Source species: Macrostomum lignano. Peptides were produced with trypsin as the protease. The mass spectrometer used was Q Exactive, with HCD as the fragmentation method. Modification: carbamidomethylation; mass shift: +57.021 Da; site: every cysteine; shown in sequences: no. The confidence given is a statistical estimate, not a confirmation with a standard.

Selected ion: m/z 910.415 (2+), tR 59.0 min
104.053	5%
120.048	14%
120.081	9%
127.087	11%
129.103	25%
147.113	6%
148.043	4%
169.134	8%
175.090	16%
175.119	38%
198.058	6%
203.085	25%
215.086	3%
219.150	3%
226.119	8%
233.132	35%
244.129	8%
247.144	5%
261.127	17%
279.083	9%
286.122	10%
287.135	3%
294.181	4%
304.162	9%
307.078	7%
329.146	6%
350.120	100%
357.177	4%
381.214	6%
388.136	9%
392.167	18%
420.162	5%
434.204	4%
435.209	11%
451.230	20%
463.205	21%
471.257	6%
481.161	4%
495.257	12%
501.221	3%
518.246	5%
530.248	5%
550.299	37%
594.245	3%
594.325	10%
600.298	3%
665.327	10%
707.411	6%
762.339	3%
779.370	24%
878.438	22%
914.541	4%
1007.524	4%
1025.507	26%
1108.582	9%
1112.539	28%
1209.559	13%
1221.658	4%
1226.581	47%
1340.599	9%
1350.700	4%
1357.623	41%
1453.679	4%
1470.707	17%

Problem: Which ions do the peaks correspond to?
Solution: {"y1": 175.119, "y2": 304.162, "y3": 451.230, "y4": 550.299, "y5": 665.327, "y6": 779.370, "y7": 878.438, "y8": 1025.507, "y9": 1112.539, "y10": 1226.581, "y11": 1357.623, "y12": 1470.707, "b2": 203.085, "b3": 350.120, "b4": 463.205, "b5": 594.245, "y2-NH3": 287.135, "y3-NH3": 434.204, "y6-NH3": 762.339, "y10-NH3": 1209.559, "y11-NH3": 1340.599, "y12-NH3": 1453.679, "b3-CH4SO": 286.122, "b5-CH4SO": 530.248, "a2": 175.090, "a4": 435.209, "int. FV-CO": 219.150, "int. M(ox)I-CO": 233.132, "int. FV": 247.144, "int. M(ox)I": 261.127, "int. MM(ox)": 279.083, "int. VND": 329.146, "int. MM(ox)I": 392.167, "Imm-M": 104.053, "Imm-F": 120.081}

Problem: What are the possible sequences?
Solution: AMM(ox)IMNSFVNDVFER, probability 0.98
Looks chimeric with: IDKNELTNWIVNSFK [z=2] - y1 147.113, y2 294.181, y3 381.214, b4 471.257, y4 495.257, y5 594.325, b5 600.298, y6 707.411, y9 1108.582, y10 1221.658, y11 1350.700